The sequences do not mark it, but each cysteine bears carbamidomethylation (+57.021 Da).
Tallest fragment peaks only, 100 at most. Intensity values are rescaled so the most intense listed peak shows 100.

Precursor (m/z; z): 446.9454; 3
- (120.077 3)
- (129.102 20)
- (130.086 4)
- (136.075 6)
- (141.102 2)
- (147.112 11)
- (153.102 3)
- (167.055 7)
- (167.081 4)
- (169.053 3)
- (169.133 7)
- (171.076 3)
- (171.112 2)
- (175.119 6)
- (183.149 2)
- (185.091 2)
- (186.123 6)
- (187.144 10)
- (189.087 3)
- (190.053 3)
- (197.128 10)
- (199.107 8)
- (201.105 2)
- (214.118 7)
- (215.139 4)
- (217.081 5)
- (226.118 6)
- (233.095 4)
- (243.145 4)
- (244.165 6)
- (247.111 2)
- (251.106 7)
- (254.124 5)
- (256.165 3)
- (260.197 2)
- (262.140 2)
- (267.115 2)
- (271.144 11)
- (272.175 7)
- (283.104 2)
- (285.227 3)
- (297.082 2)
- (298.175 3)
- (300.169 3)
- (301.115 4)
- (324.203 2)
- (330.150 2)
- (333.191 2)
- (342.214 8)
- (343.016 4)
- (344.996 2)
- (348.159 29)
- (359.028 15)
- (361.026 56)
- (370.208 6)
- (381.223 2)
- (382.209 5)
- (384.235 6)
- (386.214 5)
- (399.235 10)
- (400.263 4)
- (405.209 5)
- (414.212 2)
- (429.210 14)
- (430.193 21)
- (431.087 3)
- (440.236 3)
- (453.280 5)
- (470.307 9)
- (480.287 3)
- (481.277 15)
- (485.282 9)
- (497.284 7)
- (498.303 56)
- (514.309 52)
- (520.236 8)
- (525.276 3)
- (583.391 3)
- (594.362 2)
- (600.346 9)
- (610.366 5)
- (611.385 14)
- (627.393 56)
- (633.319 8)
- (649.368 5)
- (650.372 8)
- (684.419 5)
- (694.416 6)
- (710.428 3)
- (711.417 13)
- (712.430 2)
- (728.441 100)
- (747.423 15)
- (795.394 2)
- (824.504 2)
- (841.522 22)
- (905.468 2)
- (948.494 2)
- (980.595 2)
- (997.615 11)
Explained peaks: 147.112 y1 +K, 244.165 y2 +P, 400.263 y3 +R, 514.309 y4 +N, 627.393 y5 +L, 728.441 y6 +T, 841.522 y7 +I, 997.615 y9 +GV, 243.145 b2 +KN, 342.214 b3 +V, 399.235 b4 +G, 498.303 b5 +V, 611.385 b6 +I, 712.430 b7 +T, 129.102 y1-H2O, 130.086 y1-NH3, 497.284 y4-NH3, 610.366 y5-NH3, 710.428 y6-H2O, 711.417 y6-NH3, 824.504 y7-NH3, 980.595 y9-NH3, 226.118 b2-NH3, 324.203 b3-H2O, 381.223 b4-H2O, 382.209 b4-NH3, 480.287 b5-H2O, 481.277 b5-NH3, 594.362 b6-NH3, 694.416 b7-H2O, 470.307 a5, 583.391 a6, 186.123 int. NV-CO, 187.144 int. IT-CO, 197.128 int. IT-H2O, 214.118 int. NV, 215.139 int. IT, 256.165 int. VGV, 370.208 int. NVGV, 384.235 int. LNR, 485.282 int. TLNR
Putative peptide: KNVGVITLNRPK (confident)
PTMs: none
Bonds covered: 10 of 11
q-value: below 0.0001
Protein match: Probable enoyl-CoA hydratase, mitochondrial (g.32777, A0A1B6FIZ5)
Residues: 44-55
Measured neutral mass: 1337.814 Da
Residues whose order the peaks leave open: K1-N2

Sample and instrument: Protein cleavage by trypsin. Instrument used: Orbitrap Fusion Lumos.